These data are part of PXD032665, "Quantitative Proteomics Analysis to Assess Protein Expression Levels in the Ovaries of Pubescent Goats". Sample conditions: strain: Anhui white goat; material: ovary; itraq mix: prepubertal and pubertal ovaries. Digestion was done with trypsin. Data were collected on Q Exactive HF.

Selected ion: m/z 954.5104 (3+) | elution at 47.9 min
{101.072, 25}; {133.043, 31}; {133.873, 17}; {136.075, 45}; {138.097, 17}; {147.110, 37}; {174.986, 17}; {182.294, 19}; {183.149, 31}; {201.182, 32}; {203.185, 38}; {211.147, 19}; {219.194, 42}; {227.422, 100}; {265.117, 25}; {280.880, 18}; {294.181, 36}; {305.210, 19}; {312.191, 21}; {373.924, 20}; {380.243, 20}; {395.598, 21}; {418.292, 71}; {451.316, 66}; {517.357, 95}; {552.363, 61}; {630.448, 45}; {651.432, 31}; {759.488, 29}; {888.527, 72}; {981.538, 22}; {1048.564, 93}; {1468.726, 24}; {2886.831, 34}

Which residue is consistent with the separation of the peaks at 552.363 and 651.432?
The spacing comes out at 99.069. That corresponds to valine (V), residue mass 99.068.

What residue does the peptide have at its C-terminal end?
Lysine [K].

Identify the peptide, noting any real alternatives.
(+304.21)-LVIEEC(+57.02)PLTYETQTNDVTK(+304.21) 90%

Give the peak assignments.
451.316  y1
552.363  y2
651.432  y3
981.538  y6
418.292  b1
517.357  b2
630.448  b3
759.488  b4
888.527  b5
1048.564  b6
265.117  internal-TY
294.181  internal-PLT-H2O
312.191  internal-PLT
101.072  imm Q
133.043  imm C(cam)
136.075  imm Y
305.210  intact tag

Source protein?
Raftlin-2 (A0A8C2NWQ2), residues 144 to 162 (shared; other genes: 1).